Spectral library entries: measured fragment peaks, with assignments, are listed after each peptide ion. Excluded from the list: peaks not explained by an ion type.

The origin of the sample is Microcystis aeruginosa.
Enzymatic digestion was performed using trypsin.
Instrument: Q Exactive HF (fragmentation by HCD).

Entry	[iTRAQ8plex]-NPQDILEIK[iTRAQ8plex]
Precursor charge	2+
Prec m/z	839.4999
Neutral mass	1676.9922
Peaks
	305.210; 0.159 "cleaved tag"
	341.145; 0.148 "PQD internal"
	391.258; 0.110 "a1"
	419.253; 1.000 "b1"
	451.315; 0.401 "y1"
	454.229; 0.068 "PQDI internal"
	516.307; 0.032 "b2"
	564.400; 0.135 "y2"
	693.444; 0.072 "y3"
	696.358; 0.053 "PQDILE internal"
	759.391; 0.167 "b4"
	806.528; 0.062 "y4"
	872.475; 0.086 "b5"
	919.615; 0.046 "y5"
	985.558; 0.040 "b6"
	1034.640; 0.032 "y6"
	1114.597; 0.072 "b7"
	1259.747; 0.103 "y8"
Chance of being right: 0.99

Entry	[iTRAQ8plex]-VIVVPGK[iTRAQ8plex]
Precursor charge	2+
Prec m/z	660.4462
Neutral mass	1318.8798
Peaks
	185.165; 0.031 "IV-CO internal"
	213.160; 0.092 "IV internal"
	305.209; 0.278 "cleaved tag"
	312.228; 0.053 "IVV internal"
	376.284; 0.164 "a1"
	404.278; 1.000 "b1"
	451.316; 0.242 "y1"
	489.369; 0.056 "a2"
	508.337; 0.074 "y2"
	517.363; 0.486 "b2"
	588.438; 0.051 "a3"
	605.390; 0.974 "y3"
	616.431; 0.464 "b3"
	687.507; 0.028 "a4"
	704.458; 0.174 "y4"
	715.500; 0.250 "b4"
	803.526; 0.069 "y5"
	916.612; 0.100 "y6"
Chance of being right: 0.99

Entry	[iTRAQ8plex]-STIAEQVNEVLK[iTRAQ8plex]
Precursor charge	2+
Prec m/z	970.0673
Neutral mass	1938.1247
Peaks
	305.210; 0.413 "cleaved tag"
	392.242; 0.229 "b1"
	451.316; 1.000 "y1"
	564.401; 0.435 "y2"
	578.379; 0.074 "a3"
	606.373; 0.088 "b3"
	663.469; 0.216 "y3"
	792.514; 0.083 "y4"
	906.555; 0.164 "y5"
	934.517; 0.091 "b6"
	1005.619; 0.074 "y6"
Chance of being right: 0.99

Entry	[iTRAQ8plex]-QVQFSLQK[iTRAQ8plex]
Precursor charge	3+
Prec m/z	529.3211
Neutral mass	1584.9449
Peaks
	101.071; 0.280 "immonium Q"
	305.209; 0.230 "cleaved tag"
	405.273; 0.076 "a1"
	433.268; 1.000 "b1"
	451.315; 0.562 "y1"
	504.342; 0.075 "a2"
	532.337; 0.387 "b2"
	561.364; 0.076 "y2-H2O"
	562.347; 0.206 "y2-NH3"
	579.375; 0.098 "y2"
	632.403; 0.039 "a3"
	660.395; 0.284 "b3"
	692.460; 0.050 "y3"
	779.480; 0.057 "y4"
	807.465; 0.042 "b4"
	876.484; 0.087 "b5-H2O"
Chance of being right: 0.99